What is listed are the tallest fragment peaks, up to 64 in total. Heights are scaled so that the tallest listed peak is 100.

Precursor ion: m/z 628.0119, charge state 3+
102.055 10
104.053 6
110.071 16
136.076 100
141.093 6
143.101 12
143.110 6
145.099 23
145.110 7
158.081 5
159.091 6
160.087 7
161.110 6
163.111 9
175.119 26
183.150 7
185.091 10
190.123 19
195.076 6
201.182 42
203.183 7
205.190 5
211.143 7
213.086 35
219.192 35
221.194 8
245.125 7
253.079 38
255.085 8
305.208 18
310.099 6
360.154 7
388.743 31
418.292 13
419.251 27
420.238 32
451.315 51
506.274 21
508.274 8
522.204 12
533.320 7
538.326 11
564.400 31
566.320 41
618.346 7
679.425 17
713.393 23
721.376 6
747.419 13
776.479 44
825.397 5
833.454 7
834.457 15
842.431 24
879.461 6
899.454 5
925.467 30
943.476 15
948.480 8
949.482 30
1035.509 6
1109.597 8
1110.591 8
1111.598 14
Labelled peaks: immonium E at 102.055, immonium Y at 136.076, int PD-CO at 185.091, int PD at 213.086, y4^2 at 388.743, b1 at 419.251, y1 at 451.315, a2 at 538.326, y2 at 564.400, b2 at 566.320, y3 at 679.425, b3 at 713.393, y4 at 776.479, b4-NH3 at 825.397, b4 at 842.431, b5-H2O at 925.467, b5 at 943.476
Call: (+304.21)-NFFETYPDLK(+304.21)
Confidence: 0.99
Modified residues: an iTRAQ 8-plex tag on the N-terminus and an iTRAQ 8-plex tag on K10
Elemental formula: C75[13C]14H132N18[15N]2O24
Matched intensity: 46%
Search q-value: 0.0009
Protein match: Putative thiopurine S-methyltransferase isoform X1 (C7M84_021880, A0A423UBD6)
Species: Penaeus vannamei
Neutral mass: 1881.014 Da
Residues the ladder does not order: none

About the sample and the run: Material from Penaeus vannamei was analysed. Sample conditions: material: hepatopancreas; treatment: white spot syndrome virus infection; time: 12 h post infection. Proteolysis: trypsin. Acquisition was done on Q Exactive HF.